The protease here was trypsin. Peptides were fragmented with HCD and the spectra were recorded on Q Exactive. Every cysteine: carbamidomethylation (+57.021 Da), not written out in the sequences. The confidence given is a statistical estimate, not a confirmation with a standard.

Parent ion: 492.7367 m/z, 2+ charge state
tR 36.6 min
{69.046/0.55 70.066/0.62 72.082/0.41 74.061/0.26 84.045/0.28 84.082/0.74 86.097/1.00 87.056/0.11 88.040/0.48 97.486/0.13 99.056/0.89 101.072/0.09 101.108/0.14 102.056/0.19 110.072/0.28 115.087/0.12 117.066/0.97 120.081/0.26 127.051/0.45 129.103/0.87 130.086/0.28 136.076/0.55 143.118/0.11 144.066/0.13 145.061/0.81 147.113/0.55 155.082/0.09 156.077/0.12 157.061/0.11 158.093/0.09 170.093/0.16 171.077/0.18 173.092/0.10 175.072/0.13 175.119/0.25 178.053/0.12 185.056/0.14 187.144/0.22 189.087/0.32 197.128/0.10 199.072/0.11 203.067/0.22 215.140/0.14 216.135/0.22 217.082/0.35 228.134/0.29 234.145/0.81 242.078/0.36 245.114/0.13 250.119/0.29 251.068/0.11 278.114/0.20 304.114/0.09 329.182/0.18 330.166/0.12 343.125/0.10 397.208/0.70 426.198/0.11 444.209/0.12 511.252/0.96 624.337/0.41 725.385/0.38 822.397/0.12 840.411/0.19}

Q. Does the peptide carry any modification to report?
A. No, there is none to report.

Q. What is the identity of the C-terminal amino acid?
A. K, lysine.

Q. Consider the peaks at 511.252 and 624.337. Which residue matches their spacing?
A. The gap amounts to 113.085; the matching residue is leucine or isoleucine (L/I) at residue mass 113.084.

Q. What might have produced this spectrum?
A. GSDTLNYSK
ID confidence: 0.99

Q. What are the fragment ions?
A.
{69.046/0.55 [none] 70.066/0.62 [none] 72.082/0.41 [none] 74.061/0.26 [immonium T] 84.045/0.28 [none] 84.082/0.74 [immonium K-NH3] 86.097/1.00 [immonium L/I] 87.056/0.11 [immonium N] 88.040/0.48 [immonium D] 97.486/0.13 [none] 99.056/0.89 [none] 101.072/0.09 [none] 101.108/0.14 [immonium K] 102.056/0.19 [none] 110.072/0.28 [none] 115.087/0.12 [none] 117.066/0.97 [a2] 120.081/0.26 [none] 127.051/0.45 [b2-H2O] 129.103/0.87 [y1-H2O] 130.086/0.28 [y1-NH3] 136.076/0.55 [immonium Y] 143.118/0.11 [none] 144.066/0.13 [none] 145.061/0.81 [b2] 147.113/0.55 [y1] 155.082/0.09 [none] 156.077/0.12 [none] 157.061/0.11 [none] 158.093/0.09 [none] 170.093/0.16 [none] 171.077/0.18 [none] 173.092/0.10 [none] 175.072/0.13 [internal-SD-CO] 175.119/0.25 [none] 178.053/0.12 [none] 185.056/0.14 [internal-SD-H2O] 187.144/0.22 [internal-TL-CO] 189.087/0.32 [internal-DT-CO] 197.128/0.10 [internal-TL-H2O] 199.072/0.11 [internal-DT-H2O] 203.067/0.22 [internal-SD] 215.140/0.14 [internal-TL] 216.135/0.22 [y2-H2O] 217.082/0.35 [internal-DT] 228.134/0.29 [internal-LN] 234.145/0.81 [y2] 242.078/0.36 [b3-H2O] 245.114/0.13 [none] 250.119/0.29 [internal-NY-CO] 251.068/0.11 [none] 278.114/0.20 [internal-NY] 304.114/0.09 [internal-SDT] 329.182/0.18 [internal-TLN] 330.166/0.12 [internal-DTL] 343.125/0.10 [b4-H2O] 397.208/0.70 [y3] 426.198/0.11 [none] 444.209/0.12 [internal-DTLN] 511.252/0.96 [y4] 624.337/0.41 [y5] 725.385/0.38 [y6] 822.397/0.12 [y7-H2O] 840.411/0.19 [y7]}

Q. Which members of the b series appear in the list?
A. b2.

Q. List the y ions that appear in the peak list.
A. y1, y2, y3, y4, y5, y6 and y7.